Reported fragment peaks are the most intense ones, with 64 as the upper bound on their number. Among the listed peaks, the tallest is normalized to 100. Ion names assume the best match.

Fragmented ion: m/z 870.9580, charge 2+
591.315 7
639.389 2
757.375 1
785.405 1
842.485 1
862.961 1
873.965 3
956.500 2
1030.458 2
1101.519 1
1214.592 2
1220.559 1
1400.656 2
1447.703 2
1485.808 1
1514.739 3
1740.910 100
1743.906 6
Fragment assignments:
591.315,y5
785.405,y6 +H(+57.02)
1030.458,y8 +MN
1101.519,y9 +A
1214.592,y10 +L
1400.656,y12 +AD
757.375,y13²⁺ +L
842.485,b8
1740.910,precursor
Putative peptide: KVLADLAMNH(+57.02)PEAFK
Est. probability: 40%

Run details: This one is from Flavobacterium johnsoniae. enzyme=trypsin. Recorded on timsTOF Pro.